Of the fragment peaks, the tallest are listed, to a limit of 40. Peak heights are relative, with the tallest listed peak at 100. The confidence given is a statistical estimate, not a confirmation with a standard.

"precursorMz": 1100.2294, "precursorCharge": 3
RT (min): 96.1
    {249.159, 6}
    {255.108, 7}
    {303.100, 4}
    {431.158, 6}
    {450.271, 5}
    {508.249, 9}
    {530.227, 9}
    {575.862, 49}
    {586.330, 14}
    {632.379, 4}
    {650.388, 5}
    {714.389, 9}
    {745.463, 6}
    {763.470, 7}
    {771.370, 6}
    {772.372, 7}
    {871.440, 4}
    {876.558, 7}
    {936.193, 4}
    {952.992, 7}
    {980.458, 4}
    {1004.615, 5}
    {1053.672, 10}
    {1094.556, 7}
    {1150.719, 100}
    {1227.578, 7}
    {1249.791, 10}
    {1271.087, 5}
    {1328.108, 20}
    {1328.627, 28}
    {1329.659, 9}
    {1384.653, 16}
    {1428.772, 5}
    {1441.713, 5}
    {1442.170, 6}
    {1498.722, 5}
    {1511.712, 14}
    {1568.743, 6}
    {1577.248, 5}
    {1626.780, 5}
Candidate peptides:
1. RDTERNKDIAFLEAQIYEYVEILGEQR	tentative, 60%
Neutral mass: 3297.666 Da
Peaks accounted for: b2-NH3 = 255.108 | b8^2+ = 508.249 | b6 = 772.372 | prec-NH3^3+ = 1094.556 | b11-NH3 = 1329.659

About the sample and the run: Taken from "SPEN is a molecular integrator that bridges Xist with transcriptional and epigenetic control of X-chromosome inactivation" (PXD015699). The sample was obtained from Mus musculus. Experimental condition: material: nuclear extract; extract: GFP-trap immunoprecipitate. For digestion, trypsin was used. MS/MS on Q Exactive HF-X, fragmentation by HCD.